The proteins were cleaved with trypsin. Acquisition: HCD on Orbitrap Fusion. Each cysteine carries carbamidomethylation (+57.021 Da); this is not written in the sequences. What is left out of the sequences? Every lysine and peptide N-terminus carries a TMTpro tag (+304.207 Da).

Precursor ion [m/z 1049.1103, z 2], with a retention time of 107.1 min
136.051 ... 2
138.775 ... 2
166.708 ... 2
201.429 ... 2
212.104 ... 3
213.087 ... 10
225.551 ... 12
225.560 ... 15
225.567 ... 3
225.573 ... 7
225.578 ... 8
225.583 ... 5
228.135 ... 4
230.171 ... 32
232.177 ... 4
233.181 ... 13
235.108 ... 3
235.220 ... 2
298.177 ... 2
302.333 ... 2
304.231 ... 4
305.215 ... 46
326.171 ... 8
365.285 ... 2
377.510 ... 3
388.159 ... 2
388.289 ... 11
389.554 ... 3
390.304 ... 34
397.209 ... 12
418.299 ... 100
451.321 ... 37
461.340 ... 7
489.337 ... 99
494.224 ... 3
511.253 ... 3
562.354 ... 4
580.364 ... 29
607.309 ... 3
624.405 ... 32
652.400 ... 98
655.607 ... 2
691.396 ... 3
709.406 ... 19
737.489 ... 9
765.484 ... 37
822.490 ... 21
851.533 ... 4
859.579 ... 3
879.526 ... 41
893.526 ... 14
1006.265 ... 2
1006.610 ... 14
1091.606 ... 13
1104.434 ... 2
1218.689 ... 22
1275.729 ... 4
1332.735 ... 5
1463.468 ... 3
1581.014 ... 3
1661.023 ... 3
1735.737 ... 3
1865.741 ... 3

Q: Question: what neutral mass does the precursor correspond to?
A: 2096.206 Da, i.e. (m/z − 1.00728) × 2.

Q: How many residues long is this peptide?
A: It has 13 residues.

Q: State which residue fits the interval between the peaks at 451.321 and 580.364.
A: The peaks are 129.043 apart, matching glutamate (E) with residue mass 129.043.

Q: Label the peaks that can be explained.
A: 451.321 y1, 580.364 y2, 709.406 y3, 822.490 y4, 893.526 y5, 1006.610 y6, 1218.689 y8, 1332.735 y9, 418.299 b1, 489.337 b2, 652.400 b3, 765.484 b4, 879.526 b5, 1091.606 b7, 1275.729 b9, 562.354 y2-H2O, 691.396 y3-H2O, 390.304 a1, 461.340 a2, 624.405 a3, 737.489 a4, 851.533 a5, 212.104 internal-NP, 213.087 internal-PD, 228.135 internal-IN, 235.108 internal-AY, 326.171 internal-PDL, 397.209 internal-PDLA, 305.215 tag ion

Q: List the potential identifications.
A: LAYINPDLALEEK 99%

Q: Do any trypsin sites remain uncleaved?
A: No site was missed.